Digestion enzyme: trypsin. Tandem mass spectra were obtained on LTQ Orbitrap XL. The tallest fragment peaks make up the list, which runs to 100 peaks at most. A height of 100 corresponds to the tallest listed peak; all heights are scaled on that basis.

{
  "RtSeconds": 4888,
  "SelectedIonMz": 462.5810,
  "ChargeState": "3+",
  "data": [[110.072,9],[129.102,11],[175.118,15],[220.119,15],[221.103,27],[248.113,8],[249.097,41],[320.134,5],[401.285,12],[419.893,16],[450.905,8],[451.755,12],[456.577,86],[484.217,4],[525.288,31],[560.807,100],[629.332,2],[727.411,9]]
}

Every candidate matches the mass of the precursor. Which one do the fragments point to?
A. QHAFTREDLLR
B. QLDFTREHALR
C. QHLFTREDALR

A (QHAFTREDLLR). Ion matches (b and y): 6 for A, 2 for B and 3 for C.

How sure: confident, 99%
Ion assignments:
y9++: 560.807
prec-H2O+++: 456.577
b2-NH3: 249.097
y8++: 525.288
y10+++: 419.893
y1: 175.118
y7++: 451.755
y3: 401.285
immonium H: 110.072
b2-H2O: 248.113
b3-NH3: 320.134
b8-H2O++: 484.217
y10++: 629.332